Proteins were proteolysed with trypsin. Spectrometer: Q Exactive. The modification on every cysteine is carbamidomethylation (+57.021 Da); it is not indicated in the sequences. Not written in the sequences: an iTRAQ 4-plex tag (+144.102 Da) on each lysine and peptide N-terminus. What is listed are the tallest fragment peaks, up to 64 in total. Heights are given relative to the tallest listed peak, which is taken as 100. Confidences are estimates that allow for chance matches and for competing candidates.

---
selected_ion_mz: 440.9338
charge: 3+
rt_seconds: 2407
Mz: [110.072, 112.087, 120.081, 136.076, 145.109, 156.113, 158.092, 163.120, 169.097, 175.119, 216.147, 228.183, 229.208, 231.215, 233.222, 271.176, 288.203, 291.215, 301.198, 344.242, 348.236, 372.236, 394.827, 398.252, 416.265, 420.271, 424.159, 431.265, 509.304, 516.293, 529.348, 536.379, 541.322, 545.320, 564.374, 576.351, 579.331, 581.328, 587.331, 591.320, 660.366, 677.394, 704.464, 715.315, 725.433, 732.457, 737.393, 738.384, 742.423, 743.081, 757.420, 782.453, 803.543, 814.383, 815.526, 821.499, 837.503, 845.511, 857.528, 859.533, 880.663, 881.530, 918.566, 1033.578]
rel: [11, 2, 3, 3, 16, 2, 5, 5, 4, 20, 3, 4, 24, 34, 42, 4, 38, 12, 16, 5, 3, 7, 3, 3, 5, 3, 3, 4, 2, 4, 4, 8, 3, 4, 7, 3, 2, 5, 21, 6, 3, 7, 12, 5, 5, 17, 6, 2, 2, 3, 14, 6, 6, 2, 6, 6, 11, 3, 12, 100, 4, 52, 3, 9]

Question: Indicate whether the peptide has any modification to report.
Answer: No modification to report.

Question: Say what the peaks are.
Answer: [(175.119, "y1"), (288.203, "y2"), (660.366, "y6"), (757.420, "y7"), (564.374, "b2"), (732.457, "b4"), (416.265, "b5++"), (918.566, "b6"), (158.092, "y1-NH3"), (271.176, "y2-NH3"), (536.379, "a2"), (704.464, "a4"), (112.087, "imm R-NH3"), (120.081, "imm F"), (145.109, "whole tag")]

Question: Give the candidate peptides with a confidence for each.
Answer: FKPAVSDIR
P(correct): 99%
Runners-up: none in contention

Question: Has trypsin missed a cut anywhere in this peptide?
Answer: Count: 0.

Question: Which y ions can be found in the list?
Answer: y1, y2, y6 and y7.

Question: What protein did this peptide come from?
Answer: VapD (D5K9H0), residues 88 to 96; the same sequence is also encoded elsewhere (other genes: 1).